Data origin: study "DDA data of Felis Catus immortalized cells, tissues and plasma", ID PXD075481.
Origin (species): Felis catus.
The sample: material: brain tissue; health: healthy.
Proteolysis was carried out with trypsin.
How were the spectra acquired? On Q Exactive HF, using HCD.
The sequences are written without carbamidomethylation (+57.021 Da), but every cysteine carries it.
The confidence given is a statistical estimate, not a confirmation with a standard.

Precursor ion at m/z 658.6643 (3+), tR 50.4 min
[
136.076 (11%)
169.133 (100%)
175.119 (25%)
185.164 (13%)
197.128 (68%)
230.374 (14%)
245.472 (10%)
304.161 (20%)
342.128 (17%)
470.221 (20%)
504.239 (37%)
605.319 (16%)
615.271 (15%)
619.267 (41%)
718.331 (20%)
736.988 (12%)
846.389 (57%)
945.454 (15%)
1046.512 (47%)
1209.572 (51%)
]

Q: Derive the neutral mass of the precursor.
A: Evaluating 3 × (m/z − 1.00728) gives 1972.971 Da.

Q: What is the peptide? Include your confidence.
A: VPVPEDKYTVQVDAEER
Assignment confidence: almost certain

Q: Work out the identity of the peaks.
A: 136.076 = immonium Y; 169.133 = a2; 175.119 = y1; 197.128 = b2; 304.161 = y2; 342.128 = int PED; 470.221 = int PEDK; 504.239 = y4; 619.267 = y5; 718.331 = y6; 846.389 = y7; 945.454 = y8; 1046.512 = y9; 1209.572 = y10

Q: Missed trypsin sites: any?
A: 1, located after K7.

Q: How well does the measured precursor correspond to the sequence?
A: We calculate m/z 658.6653, so the error is -1.6 ppm.